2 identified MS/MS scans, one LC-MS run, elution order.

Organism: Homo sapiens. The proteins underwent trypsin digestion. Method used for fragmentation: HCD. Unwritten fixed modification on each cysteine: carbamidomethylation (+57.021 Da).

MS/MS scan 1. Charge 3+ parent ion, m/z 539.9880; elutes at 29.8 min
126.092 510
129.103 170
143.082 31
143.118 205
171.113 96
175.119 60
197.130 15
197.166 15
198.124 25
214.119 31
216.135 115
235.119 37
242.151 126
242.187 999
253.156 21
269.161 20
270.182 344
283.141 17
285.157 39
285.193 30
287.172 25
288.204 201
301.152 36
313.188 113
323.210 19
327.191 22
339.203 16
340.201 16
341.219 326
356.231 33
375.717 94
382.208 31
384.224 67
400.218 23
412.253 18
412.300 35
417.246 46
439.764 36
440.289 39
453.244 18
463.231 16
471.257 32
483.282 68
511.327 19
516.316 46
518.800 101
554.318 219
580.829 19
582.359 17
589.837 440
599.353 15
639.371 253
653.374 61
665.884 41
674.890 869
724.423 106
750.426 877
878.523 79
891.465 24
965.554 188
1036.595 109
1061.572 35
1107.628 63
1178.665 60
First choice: (ac)-KVAVAAASKPHVEIR
Assignment confidence: confident, 99%
Matched intensity: 86%
Order not shown by the fragments: none
Ions assigned:
internal-AA: 143.082
a1: 143.118
b1: 171.113
y1: 175.119
internal-SK-H2O: 198.124
internal-AAA: 214.119
internal-SK: 216.135
internal-PH: 235.119
internal-AVA: 242.151
a2: 242.187
b2-NH3: 253.156
internal-ASK-H2O: 269.161
b2: 270.182
internal-ASK: 287.172
y2: 288.204
internal-AAAS: 301.152
internal-SKP: 313.188
b3-H2O: 323.210
y5²⁺: 327.191
b3: 341.219
y6²⁺: 375.717
internal-ASKP: 384.224
y3-NH3: 400.218
y3: 417.246
y7²⁺: 439.764
b4: 440.289
internal-PHVE: 463.231
y8²⁺: 483.282
b5: 511.327
y4: 516.316
y9²⁺: 518.800
y10²⁺: 554.318
y11-H2O²⁺: 580.829
b6: 582.359
y11²⁺: 589.837
y12²⁺: 639.371
y5: 653.374
b13²⁺: 665.884
y13²⁺: 674.890
y14²⁺: 724.423
y6: 750.426
y7: 878.523
y8: 965.554
y9: 1036.595
y10: 1107.628
y11: 1178.665

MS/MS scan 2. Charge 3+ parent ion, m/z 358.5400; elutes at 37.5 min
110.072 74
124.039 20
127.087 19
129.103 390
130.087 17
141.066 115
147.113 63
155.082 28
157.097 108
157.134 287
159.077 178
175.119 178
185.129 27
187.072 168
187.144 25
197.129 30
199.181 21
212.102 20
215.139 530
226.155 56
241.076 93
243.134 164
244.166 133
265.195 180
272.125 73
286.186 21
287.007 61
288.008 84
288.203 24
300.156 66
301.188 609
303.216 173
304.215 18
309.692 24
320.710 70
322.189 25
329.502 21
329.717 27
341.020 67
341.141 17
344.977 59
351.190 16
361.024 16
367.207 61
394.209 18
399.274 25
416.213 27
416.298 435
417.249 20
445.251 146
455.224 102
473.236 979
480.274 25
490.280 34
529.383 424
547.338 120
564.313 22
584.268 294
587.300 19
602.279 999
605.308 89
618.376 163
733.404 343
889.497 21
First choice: ALGVN(deam)AMLRK
Assignment confidence: probable, 90%
Matched intensity: 27%
Order not shown by the fragments: A1-L2, G3-V4
Ions assigned:
y1-H2O: 129.103
y1-NH3: 130.087
y1: 147.113
a2: 157.134
b2: 185.129
internal-GVN(deam): 272.125
y2-NH3: 286.186
y2: 303.216
y5²⁺: 309.692
y6²⁺: 367.207
y3-NH3: 399.274
y3: 416.298
y8²⁺: 445.251
y4: 547.338
y5: 618.376
y6: 733.404
y8: 889.497